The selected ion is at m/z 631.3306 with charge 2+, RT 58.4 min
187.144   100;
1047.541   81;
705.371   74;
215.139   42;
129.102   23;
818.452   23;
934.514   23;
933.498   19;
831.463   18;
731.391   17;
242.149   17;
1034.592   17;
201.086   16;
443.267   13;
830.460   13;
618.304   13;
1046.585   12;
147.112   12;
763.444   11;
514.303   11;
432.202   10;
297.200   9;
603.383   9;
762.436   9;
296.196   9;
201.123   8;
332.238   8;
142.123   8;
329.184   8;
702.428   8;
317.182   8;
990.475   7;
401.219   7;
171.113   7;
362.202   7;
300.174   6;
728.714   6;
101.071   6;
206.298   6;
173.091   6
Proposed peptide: LTGGDLPSFAQR (90%)
Modified residues: none
Formula: C55H88N16O18
Calculated monoisotopic mass: 1260.6463 Da
Precursor error: +0.3 ppm
Share of listed intensity explained: 48%
Bonds covered: 4 of 11
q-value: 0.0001
Species: Toxoplasma gondii
Measured neutral mass: 1260.647 Da
Order taken from the database: L1-T2, P7-R12
Annotated peaks:
mz,ion
705.371,y6
818.452,y7
1047.541,y10
215.139,b2
329.184,b4
401.219,y7-NH3²⁺
187.144,a2
101.071,Q immonium
Probable second peptide in the scan: TLGC(cam)VISVPC(cam)R [z=2] - y3 432.202, y5 618.304, y6 731.391, y7 830.460

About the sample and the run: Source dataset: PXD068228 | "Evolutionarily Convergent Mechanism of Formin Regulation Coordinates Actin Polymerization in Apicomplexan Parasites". Biological source: Toxoplasma gondii ME49. Recorded for this sample: strain: ME49; extract: in-gel tryptic digest. The digesting enzyme was trypsin. The peptides were measured on Orbitrap Eclipse.